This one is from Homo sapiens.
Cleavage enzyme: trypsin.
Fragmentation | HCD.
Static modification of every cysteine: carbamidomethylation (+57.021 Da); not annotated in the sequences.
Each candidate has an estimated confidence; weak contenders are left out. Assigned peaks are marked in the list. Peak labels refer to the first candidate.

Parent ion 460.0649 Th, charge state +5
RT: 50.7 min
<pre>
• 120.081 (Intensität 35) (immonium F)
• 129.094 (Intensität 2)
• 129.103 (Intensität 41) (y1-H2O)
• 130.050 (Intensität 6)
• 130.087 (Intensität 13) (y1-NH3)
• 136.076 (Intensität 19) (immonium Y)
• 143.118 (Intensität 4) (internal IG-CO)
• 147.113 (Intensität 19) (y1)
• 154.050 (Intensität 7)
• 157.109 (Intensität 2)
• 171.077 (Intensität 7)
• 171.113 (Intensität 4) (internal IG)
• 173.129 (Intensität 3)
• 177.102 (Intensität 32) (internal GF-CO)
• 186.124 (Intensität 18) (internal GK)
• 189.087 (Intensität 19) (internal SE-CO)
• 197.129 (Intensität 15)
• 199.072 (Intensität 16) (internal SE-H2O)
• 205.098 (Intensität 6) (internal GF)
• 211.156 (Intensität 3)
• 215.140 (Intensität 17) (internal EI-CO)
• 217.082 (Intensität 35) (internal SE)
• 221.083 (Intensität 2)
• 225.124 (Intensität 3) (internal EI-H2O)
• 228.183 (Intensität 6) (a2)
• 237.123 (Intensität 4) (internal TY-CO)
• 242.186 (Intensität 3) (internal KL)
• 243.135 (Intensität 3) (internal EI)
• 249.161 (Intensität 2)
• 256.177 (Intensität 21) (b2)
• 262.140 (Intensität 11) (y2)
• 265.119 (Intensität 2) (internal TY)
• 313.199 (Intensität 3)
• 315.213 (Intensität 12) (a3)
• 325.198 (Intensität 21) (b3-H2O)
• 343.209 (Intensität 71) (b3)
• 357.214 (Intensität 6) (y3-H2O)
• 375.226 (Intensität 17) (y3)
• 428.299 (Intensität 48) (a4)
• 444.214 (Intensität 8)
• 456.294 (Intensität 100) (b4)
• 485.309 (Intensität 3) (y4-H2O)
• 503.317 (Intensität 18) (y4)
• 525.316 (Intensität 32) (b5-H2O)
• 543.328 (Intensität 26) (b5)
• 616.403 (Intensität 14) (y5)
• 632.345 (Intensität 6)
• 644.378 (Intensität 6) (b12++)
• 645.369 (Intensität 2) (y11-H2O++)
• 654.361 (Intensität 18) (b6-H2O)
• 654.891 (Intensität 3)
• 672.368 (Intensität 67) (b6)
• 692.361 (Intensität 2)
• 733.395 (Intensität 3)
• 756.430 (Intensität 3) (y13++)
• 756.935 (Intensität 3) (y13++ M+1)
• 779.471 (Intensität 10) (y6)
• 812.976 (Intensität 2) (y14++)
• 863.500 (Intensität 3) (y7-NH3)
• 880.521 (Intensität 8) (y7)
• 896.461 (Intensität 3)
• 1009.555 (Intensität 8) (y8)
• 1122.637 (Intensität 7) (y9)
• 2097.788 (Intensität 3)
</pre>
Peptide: RVSLSEIGFGKLETYIKLDK (very strong, 99%)
Modifications: none
Chemical formula: C105H174N26O31
Explained intensity: 91%
Bonds covered: 15 of 19
Protein's organism: Homo sapiens
Precursor neutral mass: 2295.288 Da